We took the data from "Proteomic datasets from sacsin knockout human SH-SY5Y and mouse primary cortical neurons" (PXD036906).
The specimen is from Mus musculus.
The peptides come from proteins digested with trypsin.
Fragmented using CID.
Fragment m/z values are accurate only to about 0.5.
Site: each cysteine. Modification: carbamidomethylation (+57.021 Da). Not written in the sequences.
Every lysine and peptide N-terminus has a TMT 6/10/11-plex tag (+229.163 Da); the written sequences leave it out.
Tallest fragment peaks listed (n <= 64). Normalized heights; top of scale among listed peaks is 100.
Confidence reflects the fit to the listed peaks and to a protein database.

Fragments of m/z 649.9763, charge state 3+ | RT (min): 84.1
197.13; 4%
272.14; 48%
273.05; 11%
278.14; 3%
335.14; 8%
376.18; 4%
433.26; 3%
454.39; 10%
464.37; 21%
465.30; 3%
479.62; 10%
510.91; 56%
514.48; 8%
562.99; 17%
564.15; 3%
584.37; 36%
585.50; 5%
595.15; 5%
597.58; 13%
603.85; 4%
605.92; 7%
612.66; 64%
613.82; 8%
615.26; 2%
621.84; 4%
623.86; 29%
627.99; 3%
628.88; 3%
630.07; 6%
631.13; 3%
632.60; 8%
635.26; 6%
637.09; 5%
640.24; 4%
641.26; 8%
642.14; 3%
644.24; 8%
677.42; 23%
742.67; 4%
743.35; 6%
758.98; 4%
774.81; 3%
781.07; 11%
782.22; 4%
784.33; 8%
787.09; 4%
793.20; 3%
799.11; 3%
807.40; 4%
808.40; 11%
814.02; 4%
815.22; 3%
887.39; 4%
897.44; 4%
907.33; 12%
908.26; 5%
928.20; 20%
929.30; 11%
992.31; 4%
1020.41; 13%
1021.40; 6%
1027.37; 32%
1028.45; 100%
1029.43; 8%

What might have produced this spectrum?
SALEYNIFEGMECR
P(correct): 99%
Next best: -

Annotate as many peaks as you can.
ion	m/z
y2	335.14
b6++	454.39
y7++ or y3	464.37
b7++	510.91
b8++	584.37
y4	595.15
b10++	677.42
y6 or y12++	781.07
b5	793.20
b13++	887.39
b6	907.33
b6 isotope	908.26
y7	928.20
y7 isotope	929.30
b7	1020.41
b7 isotope	1021.40

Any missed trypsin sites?
No, none.

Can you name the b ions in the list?
b5, b6, b7, b8, b10 and b13.

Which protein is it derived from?
Dihydropyrimidinase-related protein 2 (Dpysl2, O08553), residues 427 to 440.

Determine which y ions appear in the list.
y2, y4 and y7.